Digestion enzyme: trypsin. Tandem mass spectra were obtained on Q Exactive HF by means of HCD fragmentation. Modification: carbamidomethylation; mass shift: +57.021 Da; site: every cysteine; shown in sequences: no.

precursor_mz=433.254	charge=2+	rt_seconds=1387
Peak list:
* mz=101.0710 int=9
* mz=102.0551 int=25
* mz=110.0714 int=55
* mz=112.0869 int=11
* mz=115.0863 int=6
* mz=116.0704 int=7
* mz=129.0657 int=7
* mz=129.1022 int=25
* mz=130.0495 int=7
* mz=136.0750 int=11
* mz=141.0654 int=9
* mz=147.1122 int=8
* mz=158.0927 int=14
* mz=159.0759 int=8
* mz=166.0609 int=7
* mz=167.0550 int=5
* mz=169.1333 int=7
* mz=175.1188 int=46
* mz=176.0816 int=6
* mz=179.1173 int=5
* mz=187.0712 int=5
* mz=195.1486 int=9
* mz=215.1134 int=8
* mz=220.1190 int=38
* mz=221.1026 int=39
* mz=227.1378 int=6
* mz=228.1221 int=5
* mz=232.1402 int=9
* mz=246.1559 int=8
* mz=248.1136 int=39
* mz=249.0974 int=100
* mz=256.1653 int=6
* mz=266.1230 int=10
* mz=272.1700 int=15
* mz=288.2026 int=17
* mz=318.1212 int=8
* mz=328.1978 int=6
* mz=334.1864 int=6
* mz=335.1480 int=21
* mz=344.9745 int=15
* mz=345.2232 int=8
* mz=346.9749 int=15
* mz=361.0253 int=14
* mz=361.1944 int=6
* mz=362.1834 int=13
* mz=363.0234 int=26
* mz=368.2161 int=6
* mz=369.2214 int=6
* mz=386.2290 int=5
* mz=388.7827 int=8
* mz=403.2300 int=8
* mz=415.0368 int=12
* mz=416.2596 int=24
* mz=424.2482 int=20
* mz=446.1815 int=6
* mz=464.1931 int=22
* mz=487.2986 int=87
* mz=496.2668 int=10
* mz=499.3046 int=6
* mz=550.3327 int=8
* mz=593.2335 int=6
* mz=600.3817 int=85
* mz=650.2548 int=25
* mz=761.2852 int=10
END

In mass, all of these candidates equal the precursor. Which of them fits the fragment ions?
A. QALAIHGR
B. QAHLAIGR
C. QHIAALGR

C. The number of matched b and y ions is 3 for A, 5 for B and 8 for C.

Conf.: 99%
Fragment ions: 175.12 is y1 | 232.14 is y2 | 345.22 is y3 | 416.26 is y4 | 487.30 is y5 | 600.38 is y6 | 369.22 is y7 2+ | 266.12 is b2 | 158.09 is y1-NH3 | 215.11 is y2-NH3 | 328.20 is y3-NH3 | 248.11 is b2-H2O | 249.10 is b2-NH3 | 361.19 is b3-H2O | 362.18 is b3-NH3 | 101.07 is a1 | 424.25 is p-H2O 2+ | 256.17 is internal IAA | 110.07 is H immonium | 112.09 is R-NH3 immonium